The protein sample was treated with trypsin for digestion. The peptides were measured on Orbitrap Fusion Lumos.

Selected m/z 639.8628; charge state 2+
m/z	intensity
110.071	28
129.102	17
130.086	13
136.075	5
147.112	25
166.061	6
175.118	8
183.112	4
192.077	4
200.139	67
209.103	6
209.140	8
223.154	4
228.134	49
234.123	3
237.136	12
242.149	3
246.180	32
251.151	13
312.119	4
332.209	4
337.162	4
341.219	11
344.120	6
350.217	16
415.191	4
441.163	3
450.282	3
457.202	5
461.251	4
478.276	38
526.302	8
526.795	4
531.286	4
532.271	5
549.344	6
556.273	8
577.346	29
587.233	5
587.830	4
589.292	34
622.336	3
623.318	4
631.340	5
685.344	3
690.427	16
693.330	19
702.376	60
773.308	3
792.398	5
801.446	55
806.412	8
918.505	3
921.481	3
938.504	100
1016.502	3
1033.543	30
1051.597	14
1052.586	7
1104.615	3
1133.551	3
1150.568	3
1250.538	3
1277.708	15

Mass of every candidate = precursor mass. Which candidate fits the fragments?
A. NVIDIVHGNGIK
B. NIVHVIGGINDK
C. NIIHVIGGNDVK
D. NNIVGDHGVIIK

C: NIIHVIGGNDVK. Matched b and y fragment ions: 1 for A, 4 for B, 16 for C and 1 for D.

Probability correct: 0.99
Interpreted peaks: [(147.112, "y1"), (246.180, "y2"), (532.271, "y5"), (589.292, "y6"), (702.376, "y7"), (801.446, "y8"), (938.504, "y9"), (1051.597, "y10"), (526.302, "y10²⁺"), (228.134, "b2"), (341.219, "b3"), (478.276, "b4"), (577.346, "b5"), (690.427, "b6"), (918.505, "b9"), (1033.543, "b10"), (129.102, "y1-H2O"), (130.086, "y1-NH3"), (685.344, "y7-NH3"), (921.481, "y9-NH3"), (461.251, "b4-NH3"), (200.139, "a2"), (450.282, "a4"), (209.140, "int(HV-CO)"), (223.154, "int(IH-CO)"), (237.136, "int(HV)"), (251.151, "int(IH)"), (344.120, "int(GGND)"), (350.217, "int(IHV)"), (110.071, "Imm-H")]